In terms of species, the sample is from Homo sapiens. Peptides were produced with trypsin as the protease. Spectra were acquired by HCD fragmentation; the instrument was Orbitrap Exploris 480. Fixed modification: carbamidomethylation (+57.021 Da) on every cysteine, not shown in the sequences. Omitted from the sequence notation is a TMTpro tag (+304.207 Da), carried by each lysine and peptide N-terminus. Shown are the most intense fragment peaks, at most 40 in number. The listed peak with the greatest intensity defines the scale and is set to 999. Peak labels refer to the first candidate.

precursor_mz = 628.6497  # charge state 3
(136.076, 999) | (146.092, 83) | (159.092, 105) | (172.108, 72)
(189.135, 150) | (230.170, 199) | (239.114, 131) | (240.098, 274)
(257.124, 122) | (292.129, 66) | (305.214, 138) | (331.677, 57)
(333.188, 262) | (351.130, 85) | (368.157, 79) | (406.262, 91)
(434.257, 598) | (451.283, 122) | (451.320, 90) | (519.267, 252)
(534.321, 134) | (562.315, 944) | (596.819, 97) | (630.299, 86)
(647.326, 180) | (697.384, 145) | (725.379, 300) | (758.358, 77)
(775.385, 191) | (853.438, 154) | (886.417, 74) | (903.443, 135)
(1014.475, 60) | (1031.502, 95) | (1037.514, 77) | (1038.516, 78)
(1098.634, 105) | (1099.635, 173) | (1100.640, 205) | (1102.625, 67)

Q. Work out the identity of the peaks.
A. 189.135 y1 +R[+14.0157] | 333.188 y3 +GS | 519.267 y4 +W | 647.326 y5 +Q | 775.385 y6 +Q | 903.443 y7 +Q | 1031.502 y8 +Q | 434.257 b1 +E | 562.315 b2 +Q | 725.379 b3 +Y | 853.438 b4 +Q | 172.108 y1-NH3 | 630.299 y5-NH3 | 758.358 y6-NH3 | 886.417 y7-NH3 | 1014.475 y8-NH3 | 406.262 a1 | 534.321 a2 | 697.384 a3 | 257.124 internal QQ | 292.129 internal QY | 136.076 Imm-Y | 159.092 Imm-W | 305.214 cleaved tag

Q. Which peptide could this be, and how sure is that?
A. EQYQQQQQWGSR[+14.0157]
How sure: very likely

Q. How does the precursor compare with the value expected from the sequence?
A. The computed m/z is 628.6488; the error is therefore +1.4 ppm.

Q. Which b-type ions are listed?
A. b1, b2, b3 and b4.

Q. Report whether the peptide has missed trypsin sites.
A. Count: 0.